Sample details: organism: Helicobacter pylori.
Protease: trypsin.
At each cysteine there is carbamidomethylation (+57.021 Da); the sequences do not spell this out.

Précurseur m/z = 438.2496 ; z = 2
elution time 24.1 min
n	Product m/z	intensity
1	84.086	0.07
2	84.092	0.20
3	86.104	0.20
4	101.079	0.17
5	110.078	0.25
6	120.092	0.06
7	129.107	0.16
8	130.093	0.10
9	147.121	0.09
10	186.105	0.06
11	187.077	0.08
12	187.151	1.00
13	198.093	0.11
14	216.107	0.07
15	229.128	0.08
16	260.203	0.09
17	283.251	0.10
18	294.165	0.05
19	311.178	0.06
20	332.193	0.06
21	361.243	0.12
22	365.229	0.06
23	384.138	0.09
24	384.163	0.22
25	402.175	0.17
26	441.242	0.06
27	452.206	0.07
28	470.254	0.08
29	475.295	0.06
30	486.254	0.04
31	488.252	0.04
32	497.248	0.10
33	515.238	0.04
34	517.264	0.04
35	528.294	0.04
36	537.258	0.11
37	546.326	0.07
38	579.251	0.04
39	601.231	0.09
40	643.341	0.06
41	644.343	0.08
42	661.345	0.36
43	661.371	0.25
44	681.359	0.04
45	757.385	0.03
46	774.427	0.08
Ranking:
* TLDANTLK - strong
Modified residues: none; Chemical formula: C37H66N10O14; Monoisotopic mass: 874.4760 Da; Precursor error: +9.9 ppm; Bonds covered: 5 of 7; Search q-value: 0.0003; Measured neutral mass: 874.485 Da
Peak labels: y3 361.243 | y4 475.295 | b5 515.238 | y5 546.326 | y6-H2O 643.341 | y6 661.345 | y7 774.427